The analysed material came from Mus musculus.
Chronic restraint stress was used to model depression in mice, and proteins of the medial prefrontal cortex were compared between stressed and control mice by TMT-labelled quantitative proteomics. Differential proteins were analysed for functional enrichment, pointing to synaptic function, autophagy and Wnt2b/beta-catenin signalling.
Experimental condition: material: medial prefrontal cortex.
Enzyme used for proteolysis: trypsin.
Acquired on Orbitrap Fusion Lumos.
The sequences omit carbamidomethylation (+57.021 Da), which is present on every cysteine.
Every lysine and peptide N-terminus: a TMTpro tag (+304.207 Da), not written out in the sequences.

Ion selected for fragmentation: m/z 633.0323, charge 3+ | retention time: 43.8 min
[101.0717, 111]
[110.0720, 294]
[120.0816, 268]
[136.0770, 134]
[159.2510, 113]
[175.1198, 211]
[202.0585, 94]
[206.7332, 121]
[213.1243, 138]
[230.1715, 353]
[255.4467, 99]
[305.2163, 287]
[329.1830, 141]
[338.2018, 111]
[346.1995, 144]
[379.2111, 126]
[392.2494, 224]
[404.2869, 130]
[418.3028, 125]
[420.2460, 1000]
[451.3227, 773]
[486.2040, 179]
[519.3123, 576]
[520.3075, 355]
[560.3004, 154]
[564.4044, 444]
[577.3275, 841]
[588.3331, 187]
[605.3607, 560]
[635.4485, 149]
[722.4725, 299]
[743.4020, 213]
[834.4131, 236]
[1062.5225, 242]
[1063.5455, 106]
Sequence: SQGPCLDISALK
Probability: 0.99
PTMs: only the fixed ones
Precursor error: +6.1 ppm
Share of listed intensity explained: 45%
Peaks accounted for:
101.0717 → imm Q
305.2163 → intact tag
392.2494 → b1
451.3227 → y1
486.2040 → internal PCLD
520.3075 → b2
560.3004 → b3-NH3
564.4044 → y2
577.3275 → b3
635.4485 → y3
722.4725 → y4
834.4131 → b5
1062.5225 → b7